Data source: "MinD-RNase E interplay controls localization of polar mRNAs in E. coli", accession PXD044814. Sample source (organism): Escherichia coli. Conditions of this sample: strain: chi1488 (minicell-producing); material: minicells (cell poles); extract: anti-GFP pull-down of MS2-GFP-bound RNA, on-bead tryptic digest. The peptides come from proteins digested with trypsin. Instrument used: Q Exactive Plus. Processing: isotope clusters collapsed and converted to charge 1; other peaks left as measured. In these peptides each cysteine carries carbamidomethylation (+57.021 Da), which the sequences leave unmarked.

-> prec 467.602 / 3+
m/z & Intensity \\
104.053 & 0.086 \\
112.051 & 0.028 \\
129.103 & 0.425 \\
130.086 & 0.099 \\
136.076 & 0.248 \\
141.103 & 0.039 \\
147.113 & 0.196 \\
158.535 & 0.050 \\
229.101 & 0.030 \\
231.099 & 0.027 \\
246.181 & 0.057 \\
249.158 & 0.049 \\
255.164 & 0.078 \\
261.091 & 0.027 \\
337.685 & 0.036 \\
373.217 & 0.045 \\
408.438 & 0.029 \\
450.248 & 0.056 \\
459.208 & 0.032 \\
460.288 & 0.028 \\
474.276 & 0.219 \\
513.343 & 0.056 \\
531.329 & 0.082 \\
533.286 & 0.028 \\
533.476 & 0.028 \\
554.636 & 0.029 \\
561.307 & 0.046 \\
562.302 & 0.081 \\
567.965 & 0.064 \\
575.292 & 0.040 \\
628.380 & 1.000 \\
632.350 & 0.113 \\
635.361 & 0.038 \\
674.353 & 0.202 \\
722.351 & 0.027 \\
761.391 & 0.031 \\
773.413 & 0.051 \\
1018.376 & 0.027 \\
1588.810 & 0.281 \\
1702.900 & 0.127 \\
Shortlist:
- MESKVVVPAQGKK - almost certain
Mods: none
Molecular formula: C61H109N17O18S
Theoretical neutral mass: 1399.7857 Da
Intensity explained: 54%
Bond coverage: 7 of 12
Protein: Isocitrate dehydrogenase [NADP] (icd, P08200)
Protein positions: 1-13
Interpreted peaks: 104.053 immonium M, 129.103 y1-H2O, 130.086 y1-NH3, 147.113 y1, 261.091 b2, 337.685 b6++, 460.288 y4, 531.329 y5, 575.292 b5, 628.380 y6, 674.353 b6, 773.413 b7